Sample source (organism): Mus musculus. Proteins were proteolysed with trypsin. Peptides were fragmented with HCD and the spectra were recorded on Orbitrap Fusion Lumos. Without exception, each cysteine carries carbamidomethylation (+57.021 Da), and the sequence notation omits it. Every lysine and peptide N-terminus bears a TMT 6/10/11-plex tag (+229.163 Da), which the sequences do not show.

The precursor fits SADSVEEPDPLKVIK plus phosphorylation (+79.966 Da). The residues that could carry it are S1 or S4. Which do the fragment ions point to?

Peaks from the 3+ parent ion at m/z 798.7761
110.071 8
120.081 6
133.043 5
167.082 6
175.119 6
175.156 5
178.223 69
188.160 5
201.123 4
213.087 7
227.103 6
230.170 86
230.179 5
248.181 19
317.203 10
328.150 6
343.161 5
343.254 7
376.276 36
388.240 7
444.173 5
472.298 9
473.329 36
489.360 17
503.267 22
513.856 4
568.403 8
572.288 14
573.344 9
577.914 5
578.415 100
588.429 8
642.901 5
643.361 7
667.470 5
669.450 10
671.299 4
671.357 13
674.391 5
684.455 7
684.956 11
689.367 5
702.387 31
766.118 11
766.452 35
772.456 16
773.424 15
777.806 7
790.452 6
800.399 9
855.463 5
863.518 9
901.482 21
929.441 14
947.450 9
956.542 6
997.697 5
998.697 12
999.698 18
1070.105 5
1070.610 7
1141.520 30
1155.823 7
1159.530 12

b1 at 317.203, b2 at 388.240 and b3 at 503.267: consistent with S4, not with S1. Position of the modification: S4. Written out: SADS[+79.9663]VEEPDPLKVIK.

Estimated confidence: 99%
Marked peaks: intact tag at 230.170 | b1 at 317.203 | y1 at 376.276 | b2 at 388.240 | y2 at 489.360 | b3 at 503.267 | int(PLK) at 568.403 | b4-H3PO4 at 572.288 | y6²⁺ at 578.415 | y3 at 588.429 | int(PLKV) at 667.470 | b5-H3PO4 at 671.357 | y8²⁺ at 684.455 | y8²⁺ 13C at 684.956 | precursor-H3PO4³⁺ at 766.118 | b6-H3PO4 at 800.399 | b7-H3PO4 at 929.441 | b9-H3PO4 at 1141.520 | y6 at 1155.823